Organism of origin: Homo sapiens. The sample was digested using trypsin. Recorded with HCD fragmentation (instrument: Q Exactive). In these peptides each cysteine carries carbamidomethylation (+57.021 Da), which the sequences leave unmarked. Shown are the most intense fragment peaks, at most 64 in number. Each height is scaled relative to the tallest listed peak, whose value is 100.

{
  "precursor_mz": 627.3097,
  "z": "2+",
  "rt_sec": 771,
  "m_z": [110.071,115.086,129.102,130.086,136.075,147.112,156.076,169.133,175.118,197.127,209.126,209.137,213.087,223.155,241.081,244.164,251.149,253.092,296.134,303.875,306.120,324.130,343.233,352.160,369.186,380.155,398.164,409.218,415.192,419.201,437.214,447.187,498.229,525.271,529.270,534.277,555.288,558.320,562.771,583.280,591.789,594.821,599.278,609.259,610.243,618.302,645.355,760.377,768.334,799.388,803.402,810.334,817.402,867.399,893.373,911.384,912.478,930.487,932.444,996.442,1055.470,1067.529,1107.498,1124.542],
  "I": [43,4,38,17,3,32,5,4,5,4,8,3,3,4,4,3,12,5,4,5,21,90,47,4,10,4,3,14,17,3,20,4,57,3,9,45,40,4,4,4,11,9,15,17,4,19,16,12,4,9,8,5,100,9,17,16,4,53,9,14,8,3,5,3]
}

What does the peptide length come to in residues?
Its length is 13 residues.

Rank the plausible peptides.
AN(deam)HLGDSGGTPVK, 99%

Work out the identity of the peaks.
m/z 817.402: y9
m/z 324.130: b3
m/z 930.487: y10
m/z 343.233: y3
m/z 534.277: y11^2
m/z 110.071: imm(H)
m/z 129.102: y1-H2O
m/z 147.112: y1
m/z 306.120: b3-H2O
m/z 437.214: b4
m/z 618.302: parent-H2O^2
m/z 130.086: y1-NH3
m/z 893.373: b10-H2O
m/z 609.259: b6
m/z 911.384: b10
m/z 645.355: y7
m/z 409.218: a4
m/z 251.149: internal HL
m/z 760.377: y8
m/z 591.789: y12^2
m/z 799.388: y9-H2O
m/z 810.334: b9
m/z 1107.498: b12
m/z 253.092: internal N(deam)H
m/z 223.155: internal HL-CO
m/z 912.478: y10-H2O
m/z 169.133: internal PV-CO
m/z 197.127: internal PV
m/z 296.134: a3
m/z 447.187: b10-H2O^2
m/z 558.320: y6
m/z 583.280: y12-NH3^2
m/z 525.271: y11-H2O^2
m/z 419.201: b4-H2O

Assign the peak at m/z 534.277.
m/z 534.277: y11^2, the last 11 residues (HLGDSGGTPVK), charge 2+.

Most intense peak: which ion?
Ion y9 is the peak at m/z 817.402: the last 9 residues (GDSGGTPVK), charge 1+.